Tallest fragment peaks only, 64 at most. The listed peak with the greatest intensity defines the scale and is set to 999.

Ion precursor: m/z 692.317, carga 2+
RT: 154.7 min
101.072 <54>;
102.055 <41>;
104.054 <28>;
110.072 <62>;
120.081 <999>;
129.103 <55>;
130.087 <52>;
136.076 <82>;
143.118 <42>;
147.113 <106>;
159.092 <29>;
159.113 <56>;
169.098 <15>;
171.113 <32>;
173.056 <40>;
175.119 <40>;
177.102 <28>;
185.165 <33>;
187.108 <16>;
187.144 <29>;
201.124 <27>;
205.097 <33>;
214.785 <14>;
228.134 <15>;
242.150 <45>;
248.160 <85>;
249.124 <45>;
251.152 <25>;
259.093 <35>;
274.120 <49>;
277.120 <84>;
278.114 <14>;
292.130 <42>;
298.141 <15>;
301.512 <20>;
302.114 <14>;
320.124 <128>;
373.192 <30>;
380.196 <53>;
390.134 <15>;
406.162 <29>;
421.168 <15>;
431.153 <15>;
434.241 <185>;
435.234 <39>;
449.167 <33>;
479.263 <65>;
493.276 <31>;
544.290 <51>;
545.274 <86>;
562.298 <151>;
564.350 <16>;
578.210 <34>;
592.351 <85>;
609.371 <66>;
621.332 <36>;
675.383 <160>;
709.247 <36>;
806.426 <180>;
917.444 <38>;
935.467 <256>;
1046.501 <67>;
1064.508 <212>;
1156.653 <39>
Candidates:
  N[Deamidated]GFEEMIQWTK	firm, 99%
PTMs: deamidation on N1
Elemental formula: C62H90N14O20S
Theoretical neutral mass: 1382.6177 Da
Matched intensity: 77%
Bonds covered: 9 of 10
Neutral mass: 1382.619 Da
Ions assigned:
120.081 imm. F
935.467 y7
1064.508 y8
434.241 y3
806.426 y6
675.383 y5
562.298 y4
320.124 b3
147.113 y1
545.274 y4-NH3
248.160 y2
277.120 int(FE)
1046.501 y8-H2O
129.103 y1-H2O
101.072 imm. Q
130.087 y1-NH3
544.290 y4-H2O
242.150 int(IQ)
249.124 int(FE-CO)
292.130 a3
102.055 imm. E
173.056 b2
709.247 b6
259.093 int(EE)
578.210 b5
205.097 int(GF)
449.167 b4
373.192 int(MIQ)
159.092 imm. W
406.162 int(FEE)
177.102 int(GF-CO)
104.054 imm. M
431.153 b4-H2O
390.134 int(EEM)
302.114 b3-H2O

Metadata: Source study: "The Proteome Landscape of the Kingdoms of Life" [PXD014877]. The sample: organism: Gallus gallus; fraction: high-pH fraction 7. Protease: trypsin. MS2 spectra: HCD, acquired on Q Exactive.